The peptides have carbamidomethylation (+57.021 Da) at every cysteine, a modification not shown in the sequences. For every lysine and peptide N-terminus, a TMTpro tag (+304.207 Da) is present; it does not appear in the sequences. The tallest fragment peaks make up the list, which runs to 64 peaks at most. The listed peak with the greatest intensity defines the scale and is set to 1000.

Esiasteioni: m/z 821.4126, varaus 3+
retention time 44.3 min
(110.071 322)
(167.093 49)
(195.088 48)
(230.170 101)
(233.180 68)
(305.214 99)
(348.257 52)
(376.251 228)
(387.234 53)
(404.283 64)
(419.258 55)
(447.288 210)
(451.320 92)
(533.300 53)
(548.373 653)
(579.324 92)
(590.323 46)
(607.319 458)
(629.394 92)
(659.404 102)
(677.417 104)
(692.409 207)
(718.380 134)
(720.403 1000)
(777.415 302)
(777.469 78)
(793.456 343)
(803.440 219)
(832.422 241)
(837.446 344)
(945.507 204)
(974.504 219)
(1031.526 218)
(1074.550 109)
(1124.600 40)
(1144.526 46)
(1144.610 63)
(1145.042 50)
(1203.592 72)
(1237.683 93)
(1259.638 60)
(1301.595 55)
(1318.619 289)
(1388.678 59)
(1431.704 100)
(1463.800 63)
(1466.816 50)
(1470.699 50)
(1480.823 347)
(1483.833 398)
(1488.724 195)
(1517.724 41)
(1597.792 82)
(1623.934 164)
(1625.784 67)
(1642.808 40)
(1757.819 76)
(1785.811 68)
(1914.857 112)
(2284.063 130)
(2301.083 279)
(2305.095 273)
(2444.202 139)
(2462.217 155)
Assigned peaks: 110.071: imm H, 305.214: whole tag, 419.258: b1, 451.320: y1, 533.300: b2, 548.373: y2, 590.323: b3, 659.404: y3-18, 677.417: y3, 718.380: b4, 832.422: b5, 837.446: y4, 945.507: b6, 974.504: y5, 1031.526: y6, 1074.550: b7, 1144.610: y7, 1203.592: b8, 1259.638: y8, 1301.595: b9-17, 1318.619: b9, 1388.678: y9, 1431.704: b10, 1488.724: b11, 1517.724: y10, 1597.792: a12, 1625.784: b12, 1757.819: a13, 1785.811: b13, 1914.857: b14, 2462.217: p
Rank 1: NNGQNLEEDLGHCEPK (confidence 99%)
Chemical formula: C90[13C]14H166N26[15N]4O36S
Calculated monoisotopic mass: 2461.2153 Da
Precursor neutral mass: 2461.216 Da
Residues the ladder does not order: none

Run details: Sample organism: Rattus norvegicus. Proteins were subjected to digestion with trypsin. The experiment used Q Exactive HF as its mass spectrometer.